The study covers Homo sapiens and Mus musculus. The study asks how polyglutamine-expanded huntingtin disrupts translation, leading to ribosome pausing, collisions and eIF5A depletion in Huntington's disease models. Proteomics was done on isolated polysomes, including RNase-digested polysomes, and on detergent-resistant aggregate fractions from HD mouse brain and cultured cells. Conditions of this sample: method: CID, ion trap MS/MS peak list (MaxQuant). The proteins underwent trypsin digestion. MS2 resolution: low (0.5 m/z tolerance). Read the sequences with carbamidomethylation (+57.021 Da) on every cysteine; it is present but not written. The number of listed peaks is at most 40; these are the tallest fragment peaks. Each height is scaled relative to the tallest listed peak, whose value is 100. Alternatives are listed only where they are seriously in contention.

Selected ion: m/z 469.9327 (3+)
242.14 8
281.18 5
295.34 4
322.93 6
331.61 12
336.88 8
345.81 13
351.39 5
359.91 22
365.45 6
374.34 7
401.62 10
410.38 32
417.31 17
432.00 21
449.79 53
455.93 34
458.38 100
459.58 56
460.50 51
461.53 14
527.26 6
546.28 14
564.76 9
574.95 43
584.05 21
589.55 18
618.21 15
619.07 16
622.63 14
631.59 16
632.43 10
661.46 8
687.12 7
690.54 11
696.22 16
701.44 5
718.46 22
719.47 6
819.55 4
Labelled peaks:
417.31 → y3 +VK[+43.0058]K
661.46 → y5 +DE
718.46 → y6 +G
359.91 → y6++
819.55 → y7 +T
410.38 → y7++
584.05 → y10++ +YAL
242.14 → b2 +LK
589.55 → b5 +YAL
295.34 → b5++
690.54 → b6 +T
345.81 → b6++
374.34 → b7++ +G
432.00 → b8++ +D
631.59 → b11++ +EVK[+43.0058]
701.44 → y6-NH3
336.88 → b6-H2O++
365.45 → b7-H2O++
622.63 → b11-H2O++
546.28 → y4 or b10++
719.47 → y6 M+1
Interpretation: LKYALTGDEVK[+43.0058]K [fairly high, 90%]
Modifications: carbamylation on K11; Elemental formula: C63H106N16O20; Precursor error: -0.5 ppm; Share of listed intensity explained: 37%; Backbone bonds with an ion: 7 of 11; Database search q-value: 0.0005; Measured neutral mass: 1406.776 Da